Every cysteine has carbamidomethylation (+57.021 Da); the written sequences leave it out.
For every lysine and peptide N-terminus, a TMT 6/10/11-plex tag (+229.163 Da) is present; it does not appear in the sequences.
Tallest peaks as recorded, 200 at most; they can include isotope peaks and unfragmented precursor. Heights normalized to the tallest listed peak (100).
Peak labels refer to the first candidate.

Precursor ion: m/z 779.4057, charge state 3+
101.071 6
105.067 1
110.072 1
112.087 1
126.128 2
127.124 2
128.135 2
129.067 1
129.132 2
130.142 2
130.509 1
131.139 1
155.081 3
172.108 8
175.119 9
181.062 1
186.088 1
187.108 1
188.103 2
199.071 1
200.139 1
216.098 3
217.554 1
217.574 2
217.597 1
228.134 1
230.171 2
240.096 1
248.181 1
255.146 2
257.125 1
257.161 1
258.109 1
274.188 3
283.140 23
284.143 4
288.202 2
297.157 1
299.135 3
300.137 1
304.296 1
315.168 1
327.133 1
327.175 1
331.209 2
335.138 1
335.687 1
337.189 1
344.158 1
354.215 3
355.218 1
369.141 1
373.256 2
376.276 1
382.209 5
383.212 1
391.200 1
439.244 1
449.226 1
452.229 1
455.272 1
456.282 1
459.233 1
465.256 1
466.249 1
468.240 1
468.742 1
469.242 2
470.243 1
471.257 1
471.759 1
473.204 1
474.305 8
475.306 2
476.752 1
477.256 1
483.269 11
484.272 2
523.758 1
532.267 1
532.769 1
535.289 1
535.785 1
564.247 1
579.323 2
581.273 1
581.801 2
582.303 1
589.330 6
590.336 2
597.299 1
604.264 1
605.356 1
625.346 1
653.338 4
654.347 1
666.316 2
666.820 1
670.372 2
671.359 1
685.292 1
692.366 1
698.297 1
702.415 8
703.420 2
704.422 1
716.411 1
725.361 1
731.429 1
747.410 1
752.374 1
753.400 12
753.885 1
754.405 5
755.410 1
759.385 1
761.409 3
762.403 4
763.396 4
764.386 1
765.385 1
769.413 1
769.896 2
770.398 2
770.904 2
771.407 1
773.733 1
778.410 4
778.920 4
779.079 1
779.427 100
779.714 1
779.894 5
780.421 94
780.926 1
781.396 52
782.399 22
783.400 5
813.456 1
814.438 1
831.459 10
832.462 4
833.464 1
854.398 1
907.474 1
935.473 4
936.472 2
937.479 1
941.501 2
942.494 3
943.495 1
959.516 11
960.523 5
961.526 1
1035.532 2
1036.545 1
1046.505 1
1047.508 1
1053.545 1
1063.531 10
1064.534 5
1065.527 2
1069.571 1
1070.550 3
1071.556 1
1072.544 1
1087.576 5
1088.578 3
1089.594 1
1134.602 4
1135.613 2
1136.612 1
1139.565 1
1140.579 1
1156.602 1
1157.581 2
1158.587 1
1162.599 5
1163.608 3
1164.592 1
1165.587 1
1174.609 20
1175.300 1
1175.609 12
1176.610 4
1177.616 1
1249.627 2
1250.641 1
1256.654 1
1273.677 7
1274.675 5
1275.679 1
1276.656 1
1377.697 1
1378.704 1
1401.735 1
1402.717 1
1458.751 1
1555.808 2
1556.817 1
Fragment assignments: 175.119 is y1 | 274.188 is y2 | 373.256 is y3 | 474.305 is y4 | 589.330 is y5 | 702.415 is y6 | 831.459 is y7 | 959.516 is y8 | 1087.576 is y9 | 1174.609 is y10 | 1273.677 is y11 | 1401.735 is y12 | 1458.751 is y13 | 1555.808 is y14 | 670.372 is b6 | 935.473 is b9 | 1063.531 is b10 | 1162.599 is b11 | 1249.627 is b12 | 1377.697 is b13 | 257.161 is y2-NH3 | 814.438 is y7-NH3 | 941.501 is y8-H2O | 942.494 is y8-NH3 | 471.257 is y8-H2O++ | 1069.571 is y9-H2O | 1070.550 is y9-NH3 | 535.289 is y9-H2O++ | 1156.602 is y10-H2O | 1157.581 is y10-NH3 | 1256.654 is y11-NH3 | 692.366 is y12-H2O++ | 769.896 is y14-NH3++ | 763.396 is b7-H2O | 1046.505 is b10-NH3 | 773.733 is precursor-NH3+++ | 129.067 is AG internal | 155.081 is PG internal | 186.088 is GQ internal | 187.108 is VS internal | 188.103 is SQ-CO internal | 200.139 is QV-CO internal | 216.098 is SQ internal | 228.134 is QV internal | 240.096 is QE-H2O internal | 257.125 is QQ internal | 258.109 is QE internal | 283.140 is PGQ internal | 297.157 is QVS-H2O internal | 315.168 is QVS internal | 344.158 is SQQ internal | 382.209 is PGQV internal | 469.242 is PGQVS internal | 597.299 is PGQVSQ internal | 101.071 is immonium Q | 112.087 is immonium R-NH3 | 230.171 is intact tag | 126.128 is reporter ion | 127.124 is reporter ion | 128.135 is reporter ion | 129.132 is reporter ion | 130.142 is reporter ion | 131.139 is reporter ion | 284.143 is PGQ internal isotope | 383.212 is PGQV internal isotope | 470.243 is PGQVS internal isotope | 471.759 is y8-H2O++ isotope | 475.306 is y4 isotope | 535.785 is y9-H2O++ isotope | 590.336 is y5 isotope | 703.420 is y6 isotope | 704.422 is y6 2nd isotope | 770.398 is y14-NH3++ isotope | 770.904 is y14-NH3++ 2nd isotope | 771.407 is y14-NH3++ 3rd isotope | 832.462 is y7 isotope | 833.464 is y7 2nd isotope | 936.472 is b9 isotope | 937.479 is b9 2nd isotope | 943.495 is y8-NH3 isotope | 960.523 is y8 isotope | 961.526 is y8 2nd isotope | 1047.508 is b10-NH3 isotope | 1064.534 is b10 isotope | 1071.556 is y9-NH3 isotope | 1088.578 is y9 isotope | 1158.587 is y10-NH3 isotope | 1163.608 is b11 isotope | 1175.609 is y10 isotope | 1176.610 is y10 2nd isotope | 1177.616 is y10 3rd isotope | 1250.641 is b12 isotope | 1274.675 is y11 isotope | 1275.679 is y11 2nd isotope | 1378.704 is b13 isotope | 1556.817 is y14 isotope
Best candidate: GAGTPGQ[Ammonia-loss]PGQVSQQELDTVVR - medium, 75%

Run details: Taxonomy: Rattus norvegicus. Recorded for this sample: material: adenohypophysis; multiplexed conditions: negative control and GnRH (gonadorelin) treated. Proteins were subjected to digestion with trypsin. MS2 spectra: HCD, acquired on Q Exactive HF.